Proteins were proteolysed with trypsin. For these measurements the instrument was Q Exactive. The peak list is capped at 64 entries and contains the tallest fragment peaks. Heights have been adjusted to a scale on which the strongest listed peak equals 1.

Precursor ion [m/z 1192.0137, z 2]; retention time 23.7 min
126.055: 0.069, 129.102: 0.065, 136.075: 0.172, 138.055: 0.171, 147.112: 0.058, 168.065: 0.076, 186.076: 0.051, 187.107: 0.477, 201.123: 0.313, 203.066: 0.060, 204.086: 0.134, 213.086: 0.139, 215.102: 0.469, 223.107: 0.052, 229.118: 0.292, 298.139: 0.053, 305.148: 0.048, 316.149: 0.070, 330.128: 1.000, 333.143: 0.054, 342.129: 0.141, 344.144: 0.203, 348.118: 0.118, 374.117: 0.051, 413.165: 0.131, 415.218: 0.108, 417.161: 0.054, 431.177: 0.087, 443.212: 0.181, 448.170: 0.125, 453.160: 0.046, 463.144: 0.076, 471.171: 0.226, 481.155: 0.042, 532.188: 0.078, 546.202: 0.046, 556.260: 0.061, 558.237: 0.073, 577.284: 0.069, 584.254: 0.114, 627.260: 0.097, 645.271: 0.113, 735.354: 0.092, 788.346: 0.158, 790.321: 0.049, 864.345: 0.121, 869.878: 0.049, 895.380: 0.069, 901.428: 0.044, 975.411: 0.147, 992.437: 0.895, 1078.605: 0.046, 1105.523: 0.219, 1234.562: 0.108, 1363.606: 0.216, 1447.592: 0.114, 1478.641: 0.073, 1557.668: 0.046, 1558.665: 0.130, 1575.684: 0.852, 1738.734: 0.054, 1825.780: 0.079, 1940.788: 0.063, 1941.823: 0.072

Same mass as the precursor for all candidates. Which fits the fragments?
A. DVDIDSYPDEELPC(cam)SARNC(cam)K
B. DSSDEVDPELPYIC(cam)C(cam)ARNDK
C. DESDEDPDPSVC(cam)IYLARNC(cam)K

A

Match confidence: almost certain
Marked peaks: 129.102 is y_1-H2O, 136.075 is imm. Y, 147.112 is y_1, 187.107 is a_2, 201.123 is DI-CO internal, 203.066 is DS internal, 213.086 is PD internal, 215.102 is b_2, 229.118 is DI internal, 298.139 is IDS-H2O internal, 316.149 is IDS internal, 330.128 is b_3, 342.129 is PDE internal, 344.144 is DID internal, 374.117 is DEE internal, 415.218 is a_4, 431.177 is RNC(cam) internal, 443.212 is b_4, 471.171 is PDEE internal, 558.237 is b_5, 577.284 is y_4, 584.254 is PDEEL internal, 627.260 is b_6-H2O, 645.271 is b_6, 735.354 is y_6, 788.346 is y_13++, 790.321 is b_7-H2O, 869.878 is y_14++, 895.380 is y_7, 975.411 is y_8-NH3, 992.437 is y_8, 1105.523 is y_9, 1234.562 is y_10, 1363.606 is y_11, 1478.641 is y_12, 1557.668 is y_13-H2O, 1558.665 is y_13-NH3, 1575.684 is y_13, 1738.734 is y_14, 1825.780 is y_15, 1940.788 is y_16